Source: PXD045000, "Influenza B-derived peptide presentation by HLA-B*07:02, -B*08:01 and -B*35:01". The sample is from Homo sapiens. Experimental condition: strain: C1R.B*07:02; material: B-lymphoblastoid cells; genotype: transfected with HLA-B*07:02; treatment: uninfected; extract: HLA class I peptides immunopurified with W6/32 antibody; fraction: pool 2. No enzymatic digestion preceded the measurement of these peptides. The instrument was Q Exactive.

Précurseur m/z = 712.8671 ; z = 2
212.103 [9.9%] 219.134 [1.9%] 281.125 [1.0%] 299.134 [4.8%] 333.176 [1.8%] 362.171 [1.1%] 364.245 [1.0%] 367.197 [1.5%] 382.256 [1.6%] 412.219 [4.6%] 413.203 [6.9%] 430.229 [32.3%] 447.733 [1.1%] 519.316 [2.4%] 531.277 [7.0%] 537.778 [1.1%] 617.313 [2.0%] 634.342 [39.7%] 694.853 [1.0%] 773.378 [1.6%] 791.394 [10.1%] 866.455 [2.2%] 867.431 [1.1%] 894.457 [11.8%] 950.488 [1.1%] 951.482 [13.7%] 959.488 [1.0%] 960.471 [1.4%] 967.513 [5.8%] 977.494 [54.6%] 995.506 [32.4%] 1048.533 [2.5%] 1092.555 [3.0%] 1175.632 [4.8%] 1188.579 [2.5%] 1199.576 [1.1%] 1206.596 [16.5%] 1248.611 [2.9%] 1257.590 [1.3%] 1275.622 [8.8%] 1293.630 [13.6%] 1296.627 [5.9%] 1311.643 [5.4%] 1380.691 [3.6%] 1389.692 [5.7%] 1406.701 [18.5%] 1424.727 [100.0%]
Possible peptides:
- KPRHDPYTPNSL [99%]
Calculated mass: 1423.7208 Da
Protein match: DNA repair and recombination protein RAD54B (RAD54B, Q9Y620)
Protein positions: 252-263
Taxon: Homo sapiens
Peaks accounted for: int PN 212.103, y_2 219.134, int PNS-H2O 281.125, int PNS 299.134, y_3 333.176, int PYT 362.171, b_3-H2O 364.245, b_3 382.256, y_4-H2O 412.219, y_4-NH3 413.203, y_4 430.229, b_7^2+ 447.733, b_4 519.316, y_5 531.277, b_9-H2O^2+ 537.778, b_5-NH3 617.313, b_5 634.342, y_7-H2O 773.378, y_7 791.394, b_7 894.457, a_8 967.513, b_8-H2O 977.494, b_8 995.506, b_9 1092.555, b_10-H2O 1188.579, y_10 1199.576, b_10 1206.596, b_11-H2O 1275.622, b_11 1293.630, y_11 1296.627, precursor 1424.727